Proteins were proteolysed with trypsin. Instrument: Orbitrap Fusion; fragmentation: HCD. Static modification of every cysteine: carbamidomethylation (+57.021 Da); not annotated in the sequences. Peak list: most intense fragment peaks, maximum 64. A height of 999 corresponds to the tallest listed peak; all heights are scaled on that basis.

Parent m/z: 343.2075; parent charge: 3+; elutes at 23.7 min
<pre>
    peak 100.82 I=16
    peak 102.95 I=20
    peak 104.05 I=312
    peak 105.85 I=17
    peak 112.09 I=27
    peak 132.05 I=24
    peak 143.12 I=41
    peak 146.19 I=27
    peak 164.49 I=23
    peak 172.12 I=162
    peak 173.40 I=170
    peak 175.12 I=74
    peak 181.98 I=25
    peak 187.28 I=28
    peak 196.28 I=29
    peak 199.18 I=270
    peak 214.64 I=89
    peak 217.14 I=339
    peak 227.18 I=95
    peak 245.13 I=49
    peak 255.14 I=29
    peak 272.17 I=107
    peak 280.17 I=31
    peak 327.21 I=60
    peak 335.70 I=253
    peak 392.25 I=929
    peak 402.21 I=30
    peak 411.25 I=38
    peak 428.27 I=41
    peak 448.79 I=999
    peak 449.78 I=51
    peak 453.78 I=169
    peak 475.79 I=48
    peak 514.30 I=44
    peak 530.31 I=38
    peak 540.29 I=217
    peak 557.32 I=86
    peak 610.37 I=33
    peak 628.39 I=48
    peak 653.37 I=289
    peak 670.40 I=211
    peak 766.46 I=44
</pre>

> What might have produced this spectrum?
{"MLIIQ(deam)RPR": "confident"}

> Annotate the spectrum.
y7 2+ 448.79, y6 2+ 392.25, a2 217.14, immonium M 104.05, y5-NH3 653.37, int(LI-CO) 199.18, y5 2+ 335.70, y4-NH3 540.29, y5 670.40, y2 272.17, int(LI) 227.18, y3 2+ 214.64, y4 557.32, y1 175.12, b2 245.13, y6-NH3 766.46, y3 428.27, y3-NH3 411.25, y2-NH3 255.14, immonium R-NH3 112.09

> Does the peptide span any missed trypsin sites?
None present.

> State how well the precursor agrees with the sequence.
The theoretical value, m/z 343.2076, yields a relative error of -0.1 ppm.